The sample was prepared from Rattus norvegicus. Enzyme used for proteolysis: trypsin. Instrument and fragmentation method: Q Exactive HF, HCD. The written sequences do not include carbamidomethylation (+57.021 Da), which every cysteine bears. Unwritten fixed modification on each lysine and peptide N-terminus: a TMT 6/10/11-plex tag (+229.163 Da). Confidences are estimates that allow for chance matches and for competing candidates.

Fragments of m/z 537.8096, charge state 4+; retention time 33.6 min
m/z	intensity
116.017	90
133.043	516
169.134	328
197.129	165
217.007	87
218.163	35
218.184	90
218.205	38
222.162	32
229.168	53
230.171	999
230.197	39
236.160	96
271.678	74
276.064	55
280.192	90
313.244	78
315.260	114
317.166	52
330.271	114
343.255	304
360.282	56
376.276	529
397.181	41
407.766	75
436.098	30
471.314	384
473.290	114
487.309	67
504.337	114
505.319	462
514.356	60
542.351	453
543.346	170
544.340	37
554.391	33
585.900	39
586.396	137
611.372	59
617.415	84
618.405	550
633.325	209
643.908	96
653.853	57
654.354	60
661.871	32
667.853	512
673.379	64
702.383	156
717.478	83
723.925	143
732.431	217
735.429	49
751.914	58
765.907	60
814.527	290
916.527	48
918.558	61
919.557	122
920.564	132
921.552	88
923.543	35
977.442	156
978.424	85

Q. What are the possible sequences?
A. LQACCDKPVLQ[Deamidated]K (0.99)

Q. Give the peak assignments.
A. imm(C(cam)) at 133.043 | int PV-28 at 169.134 | int PV at 197.129 | intact tag at 230.171 | int CD at 276.064 | a1 at 315.260 | b1 at 343.255 | y1 at 376.276 | y5(2+) at 407.766 | int CCD at 436.098 | b2 at 471.314 | int DK at 473.290 | y2-18 at 487.309 | y2 at 505.319 | a3 at 514.356 | b3 at 542.351 | int KPV at 554.391 | y6(2+) at 586.396 | y3 at 618.405 | int CDK at 633.325 | y7(2+) at 643.908 | b7(2+) at 667.853 | b4 at 702.383 | y4 at 717.478 | y8(2+) at 723.925 | b9(2+) at 765.907 | y5 at 814.527 | b6 at 977.442

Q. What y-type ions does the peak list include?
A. y1, y2, y3, y4, y5, y6, y7 and y8.

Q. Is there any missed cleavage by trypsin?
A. No missed sites.